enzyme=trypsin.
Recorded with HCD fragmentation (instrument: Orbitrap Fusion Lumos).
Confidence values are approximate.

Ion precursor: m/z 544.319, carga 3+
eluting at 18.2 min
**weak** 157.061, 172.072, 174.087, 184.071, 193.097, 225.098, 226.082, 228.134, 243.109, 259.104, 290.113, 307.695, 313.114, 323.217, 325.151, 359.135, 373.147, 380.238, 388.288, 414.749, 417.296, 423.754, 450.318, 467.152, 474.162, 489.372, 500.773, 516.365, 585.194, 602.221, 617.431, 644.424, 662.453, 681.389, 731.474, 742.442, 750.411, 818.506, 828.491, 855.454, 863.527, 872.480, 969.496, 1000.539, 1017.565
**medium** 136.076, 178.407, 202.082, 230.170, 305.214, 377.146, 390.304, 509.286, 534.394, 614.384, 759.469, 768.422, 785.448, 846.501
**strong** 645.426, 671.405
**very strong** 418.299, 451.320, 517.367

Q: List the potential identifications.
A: [+304.2071]-IVQNSNGYK[+304.2071] (0.99)

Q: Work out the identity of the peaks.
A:
* 451.320 = y1
* 517.367 = b2
* 418.299 = b1
* 645.426 = b3
* 671.405 = y3
* 614.384 = y2
* 136.076 = immonium Y
* 759.469 = b4
* 390.304 = a1
* 785.448 = y4
* 305.214 = cleaved tag
* 768.422 = y4-NH3
* 202.082 = int(NS)
* 846.501 = b5
* 855.454 = y5-NH3
* 1017.565 = b7
* 617.431 = a3
* 489.372 = a2
* 243.109 = int(QN)
* 872.480 = y5
* 228.134 = int(VQ)
* 969.496 = y6-NH3
* 828.491 = b5-H2O
* 742.442 = b4-NH3
* 259.104 = int(SNG)
* 172.072 = int(NG)
* 731.474 = a4
* 184.071 = int(NS-H2O)
* 307.695 = y2 2+
* 174.087 = int(NS-CO)
* 1000.539 = b7-NH3
* 373.147 = int(NSNG)
* 818.506 = a5

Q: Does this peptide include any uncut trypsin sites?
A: Zero.